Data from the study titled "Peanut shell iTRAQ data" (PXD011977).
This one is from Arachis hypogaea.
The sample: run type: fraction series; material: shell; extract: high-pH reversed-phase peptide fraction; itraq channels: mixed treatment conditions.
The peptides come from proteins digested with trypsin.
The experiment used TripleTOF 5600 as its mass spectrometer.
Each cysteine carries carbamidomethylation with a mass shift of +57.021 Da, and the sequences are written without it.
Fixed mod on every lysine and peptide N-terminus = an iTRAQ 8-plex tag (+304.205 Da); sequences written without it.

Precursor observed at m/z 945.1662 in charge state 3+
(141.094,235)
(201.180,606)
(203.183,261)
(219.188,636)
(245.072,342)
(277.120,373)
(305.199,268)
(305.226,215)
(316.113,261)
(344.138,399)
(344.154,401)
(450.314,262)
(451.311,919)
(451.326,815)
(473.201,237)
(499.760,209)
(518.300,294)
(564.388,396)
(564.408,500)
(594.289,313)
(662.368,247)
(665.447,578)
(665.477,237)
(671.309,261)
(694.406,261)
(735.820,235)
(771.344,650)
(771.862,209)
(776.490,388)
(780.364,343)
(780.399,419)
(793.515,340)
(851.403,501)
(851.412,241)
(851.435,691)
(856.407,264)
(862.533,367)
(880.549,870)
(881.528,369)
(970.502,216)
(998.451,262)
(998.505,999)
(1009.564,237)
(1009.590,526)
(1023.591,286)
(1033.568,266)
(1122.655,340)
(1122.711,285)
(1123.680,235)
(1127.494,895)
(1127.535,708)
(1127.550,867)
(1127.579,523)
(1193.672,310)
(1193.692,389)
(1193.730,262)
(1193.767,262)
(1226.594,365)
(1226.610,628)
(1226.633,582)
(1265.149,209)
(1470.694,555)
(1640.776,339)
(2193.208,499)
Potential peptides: {"SSDGEAFEVDEAVALESQTIK": "confident, 99%"}
Calculated mass: 2832.4490 Da
Intensity explained: 28%
Bonds covered: 12 of 20
Ion assignments:
(141.094,235) "?"
(201.180,606) "?"
(203.183,261) "?"
(219.188,636) "?"
(245.072,342) "?"
(277.120,373) "?"
(305.199,268) "?"
(305.226,215) "?"
(316.113,261) "?"
(344.138,399) "?"
(344.154,401) "?"
(450.314,262) "?"
(451.311,919) "?"
(451.326,815) "y1"
(473.201,237) "?"
(499.760,209) "?"
(518.300,294) "?"
(564.388,396) "?"
(564.408,500) "y2"
(594.289,313) "?"
(662.368,247) "?"
(665.447,578) "y3"
(665.477,237) "?"
(671.309,261) "?"
(694.406,261) "?"
(735.820,235) "?"
(771.344,650) "?"
(771.862,209) "?"
(776.490,388) "y4-NH3"
(780.364,343) "b5"
(780.399,419) "?"
(793.515,340) "y4"
(851.403,501) "b6"
(851.412,241) "?"
(851.435,691) "?"
(856.407,264) "?"
(862.533,367) "y5-H2O"
(880.549,870) "y5"
(881.528,369) "?"
(970.502,216) "?"
(998.451,262) "?"
(998.505,999) "?"
(1009.564,237) "?"
(1009.590,526) "y6"
(1023.591,286) "?"
(1033.568,266) "?"
(1122.655,340) "y7"
(1122.711,285) "?"
(1123.680,235) "?"
(1127.494,895) "?"
(1127.535,708) "b8"
(1127.550,867) "?"
(1127.579,523) "?"
(1193.672,310) "?"
(1193.692,389) "y8"
(1193.730,262) "?"
(1193.767,262) "?"
(1226.594,365) "b9"
(1226.610,628) "?"
(1226.633,582) "?"
(1265.149,209) "?"
(1470.694,555) "?"
(1640.776,339) "b13"
(2193.208,499) "?"